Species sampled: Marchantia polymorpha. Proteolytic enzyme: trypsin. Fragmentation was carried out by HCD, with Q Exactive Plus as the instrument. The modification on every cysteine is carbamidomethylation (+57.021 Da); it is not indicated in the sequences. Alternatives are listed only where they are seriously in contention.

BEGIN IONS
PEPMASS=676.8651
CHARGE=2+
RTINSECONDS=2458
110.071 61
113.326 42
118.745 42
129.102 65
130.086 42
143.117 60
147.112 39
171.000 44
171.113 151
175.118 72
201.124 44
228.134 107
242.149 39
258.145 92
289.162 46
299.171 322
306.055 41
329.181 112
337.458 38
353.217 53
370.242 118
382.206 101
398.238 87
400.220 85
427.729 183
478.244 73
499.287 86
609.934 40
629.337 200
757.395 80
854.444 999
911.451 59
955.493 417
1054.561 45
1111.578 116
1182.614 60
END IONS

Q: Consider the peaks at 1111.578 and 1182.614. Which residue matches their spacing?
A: gap=71.036; residue=alanine (A); residue mass=71.037

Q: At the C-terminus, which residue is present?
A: Arginine, i.e. R.

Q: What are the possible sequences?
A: AVAGVTPGAPGSNVR - 99%

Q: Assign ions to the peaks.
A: [(175.118, "y1"), (629.337, "y6"), (757.395, "y8"), (854.444, "y9"), (427.729, "y9²⁺"), (955.493, "y10"), (478.244, "y10²⁺"), (1054.561, "y11"), (1111.578, "y12"), (1182.614, "y13"), (171.113, "b2"), (242.149, "b3"), (299.171, "b4"), (398.238, "b5"), (499.287, "b6"), (143.117, "a2"), (370.242, "a5"), (201.124, "internal VT"), (228.134, "internal VAG"), (258.145, "internal GVT"), (329.181, "internal AGVT")]

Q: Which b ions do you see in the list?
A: b2, b3, b4, b5 and b6.